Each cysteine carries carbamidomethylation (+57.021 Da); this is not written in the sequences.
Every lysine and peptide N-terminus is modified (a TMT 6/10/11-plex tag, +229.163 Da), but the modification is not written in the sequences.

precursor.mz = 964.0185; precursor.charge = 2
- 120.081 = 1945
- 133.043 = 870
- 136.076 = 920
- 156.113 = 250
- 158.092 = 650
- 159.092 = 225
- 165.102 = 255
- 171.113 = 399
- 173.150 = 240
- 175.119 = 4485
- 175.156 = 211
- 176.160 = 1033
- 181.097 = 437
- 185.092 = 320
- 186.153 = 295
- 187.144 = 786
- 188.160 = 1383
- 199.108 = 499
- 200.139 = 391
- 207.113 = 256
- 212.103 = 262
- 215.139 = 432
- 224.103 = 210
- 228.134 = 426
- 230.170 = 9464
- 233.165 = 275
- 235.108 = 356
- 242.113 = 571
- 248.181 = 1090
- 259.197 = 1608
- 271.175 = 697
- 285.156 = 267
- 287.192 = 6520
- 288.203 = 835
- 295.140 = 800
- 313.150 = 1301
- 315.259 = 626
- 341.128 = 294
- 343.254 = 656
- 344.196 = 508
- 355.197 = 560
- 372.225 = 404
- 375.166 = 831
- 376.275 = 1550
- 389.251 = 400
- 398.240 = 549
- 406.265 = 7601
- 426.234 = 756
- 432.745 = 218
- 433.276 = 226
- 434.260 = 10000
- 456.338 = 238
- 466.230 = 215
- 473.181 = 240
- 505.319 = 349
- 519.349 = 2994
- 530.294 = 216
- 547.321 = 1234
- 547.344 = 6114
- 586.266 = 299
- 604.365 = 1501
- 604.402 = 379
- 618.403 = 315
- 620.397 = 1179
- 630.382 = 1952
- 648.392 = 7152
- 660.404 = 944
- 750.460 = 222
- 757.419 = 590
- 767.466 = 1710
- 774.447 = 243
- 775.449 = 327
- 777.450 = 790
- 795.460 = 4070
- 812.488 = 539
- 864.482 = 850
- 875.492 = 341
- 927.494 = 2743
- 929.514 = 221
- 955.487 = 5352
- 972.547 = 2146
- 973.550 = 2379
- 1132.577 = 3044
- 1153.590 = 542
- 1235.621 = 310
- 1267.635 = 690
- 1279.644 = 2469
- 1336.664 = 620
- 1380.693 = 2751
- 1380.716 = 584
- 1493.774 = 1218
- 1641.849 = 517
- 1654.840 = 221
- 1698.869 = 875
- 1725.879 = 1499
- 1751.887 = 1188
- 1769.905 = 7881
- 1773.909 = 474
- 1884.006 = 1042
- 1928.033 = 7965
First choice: GFLTFCPTNLGTTIR (confidence 99%)
Modified residues: only the fixed ones
Precursor error: -0.6 ppm
Share of listed intensity explained: 71%
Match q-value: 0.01
Observed mass: 1926.022 Da
Order not shown by the fragments: G11-T12
Peak annotations: 120.081 (imm F), 133.043 (imm C(cam)), 158.092 (y1-17), 171.113 (int. LG), 175.119 (y1), 181.097 (int. PT-18), 187.144 (int. LT-28), 199.108 (int. PT), 200.139 (int. NL-28), 215.139 (int. LT), 228.134 (int. NL), 230.170 (tag ion), 259.197 (a1), 271.175 (y2-17), 285.156 (int. NLG), 287.192 (b1), 288.203 (y2), 295.140 (int. PTN-18), 313.150 (int. PTN), 372.225 (y3-17), 389.251 (y3), 406.265 (a2), 426.234 (int. PTNL), 434.260 (b2), 473.181 (int. CPTN), 519.349 (a3), 530.294 (y5-17), 547.321 (y5), 547.344 (b3), 620.397 (a4), 630.382 (b4-18), 648.392 (b4), 660.404 (y6), 757.419 (y7-17), 767.466 (a5), 774.447 (y7), 777.450 (b5-18), 795.460 (b5), 875.492 (y8), 927.494 (a6), 955.487 (b6), 972.547 (y9), 973.550 (y9+i), 1132.577 (y10), 1153.590 (b8), 1267.635 (b9), 1279.644 (y11), 1380.693 (y12), 1380.716 (b10), 1493.774 (y13)

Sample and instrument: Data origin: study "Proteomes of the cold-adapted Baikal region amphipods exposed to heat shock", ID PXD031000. Sample conditions: organism: Eulimnogammarus verrucosus; material: whole body; mixed conditions: heat shock (24.6 °C, 24 h), control 6 °C before and after exposition, pooled reference. The proteins underwent trypsin digestion. Data were collected on Q Exactive. Processing: isotope clusters collapsed and converted to charge 1; other peaks left as measured.